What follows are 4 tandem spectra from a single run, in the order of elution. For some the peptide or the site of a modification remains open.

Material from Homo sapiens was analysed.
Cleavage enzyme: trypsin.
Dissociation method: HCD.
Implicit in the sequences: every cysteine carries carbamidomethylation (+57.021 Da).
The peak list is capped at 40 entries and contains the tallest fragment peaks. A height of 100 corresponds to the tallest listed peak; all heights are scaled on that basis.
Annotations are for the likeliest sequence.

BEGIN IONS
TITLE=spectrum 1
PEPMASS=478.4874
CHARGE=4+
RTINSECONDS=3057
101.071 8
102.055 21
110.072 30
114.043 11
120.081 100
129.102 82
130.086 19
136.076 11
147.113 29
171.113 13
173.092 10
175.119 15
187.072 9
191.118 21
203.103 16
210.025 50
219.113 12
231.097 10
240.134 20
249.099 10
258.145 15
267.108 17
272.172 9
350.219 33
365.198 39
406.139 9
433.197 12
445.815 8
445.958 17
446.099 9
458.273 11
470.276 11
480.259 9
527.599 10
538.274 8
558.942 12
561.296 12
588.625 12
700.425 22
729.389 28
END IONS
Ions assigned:
Imm-Q 101.071
Imm-E 102.055
Imm-F 120.081
y1-H2O 129.102
y1-NH3 130.086
y1 147.113
a2 191.118
b2 219.113
y4^2+ 240.134
y16^3+ 588.625
Best candidate: FAEQDAKEEANKAM[Oxidation]GKK, probable, 90%

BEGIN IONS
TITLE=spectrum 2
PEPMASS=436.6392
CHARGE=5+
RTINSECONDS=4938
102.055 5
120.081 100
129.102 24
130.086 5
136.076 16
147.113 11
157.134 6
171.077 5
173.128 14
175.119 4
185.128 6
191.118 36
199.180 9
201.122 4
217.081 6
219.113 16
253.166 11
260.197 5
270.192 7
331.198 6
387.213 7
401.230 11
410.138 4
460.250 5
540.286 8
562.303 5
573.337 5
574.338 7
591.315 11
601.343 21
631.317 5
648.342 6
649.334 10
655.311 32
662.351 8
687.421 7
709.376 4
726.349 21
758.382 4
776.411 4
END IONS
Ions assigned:
Imm-E 102.055
y1-H2O 129.102
y1-NH3 130.086
Imm-Y 136.076
y1 147.113
b2-NH3 253.166
y2 260.197
b2 270.192
y6^2+ 331.198
y11^3+ 401.230
b4 562.303
y11^2+ 601.343
b5-H2O 631.317
b5 649.334
y13^2+ 709.376
y7 776.411
Best candidate: IRYESLTDPSKLDSGKELK, secure, 99%

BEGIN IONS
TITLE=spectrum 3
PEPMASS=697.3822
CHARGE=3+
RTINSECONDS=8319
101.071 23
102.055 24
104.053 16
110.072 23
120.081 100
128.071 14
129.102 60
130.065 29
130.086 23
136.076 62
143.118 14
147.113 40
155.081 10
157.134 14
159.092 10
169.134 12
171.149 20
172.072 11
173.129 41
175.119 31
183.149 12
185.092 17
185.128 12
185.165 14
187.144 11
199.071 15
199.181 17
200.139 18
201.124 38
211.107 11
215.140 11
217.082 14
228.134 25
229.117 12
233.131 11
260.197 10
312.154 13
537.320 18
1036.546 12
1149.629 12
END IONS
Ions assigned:
Imm-Q 101.071
a1 102.055
Imm-H 110.072
y1-H2O 129.102
y1-NH3 130.086
Imm-Y 136.076
y1 147.113
b2-H2O 199.071
b2 217.082
y2 260.197
b3-H2O 312.154
y8 1036.546
y9 1149.629
Best candidate: ESIGNVQVLLEYHIAYLK isolated at M+1, favoured, 65%; else ESIGN[Deamidated]VQVLLEYHIAYLK, outside chance, 15%; else ESIGNVQ[Deamidated]VLLEYHIAYLK, outside chance, 10%

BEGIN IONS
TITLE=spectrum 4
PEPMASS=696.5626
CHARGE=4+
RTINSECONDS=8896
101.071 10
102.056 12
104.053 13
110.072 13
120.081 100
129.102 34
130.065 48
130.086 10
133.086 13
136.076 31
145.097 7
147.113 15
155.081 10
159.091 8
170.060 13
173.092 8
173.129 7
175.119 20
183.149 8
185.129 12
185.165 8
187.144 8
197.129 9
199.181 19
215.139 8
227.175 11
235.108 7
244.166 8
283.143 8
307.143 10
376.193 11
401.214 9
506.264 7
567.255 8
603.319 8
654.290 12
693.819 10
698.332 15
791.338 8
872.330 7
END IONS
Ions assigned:
a1 102.056
Imm-M 104.053
Imm-H 110.072
Imm-F 120.081
y1-H2O 129.102
y1-NH3 130.086
Imm-Y 136.076
y1 147.113
int(TL-CO) 187.144
int(TL-H2O) 197.129
int(TL) 215.139
y2 307.143
y4 567.255
y5 654.290
y11^2+ 693.819
y6 791.338
Best candidate: EGNDKDFTLNDFGFMIFHSPYCK isolated at M+1, uncertain, 50%; else EGN[Deamidated]DKDFTLNDFGFMIFHSPYCK, outside chance, 20%; else EGNDKDFTLN[Deamidated]DFGFMIFHSPYCK, outside chance, 20%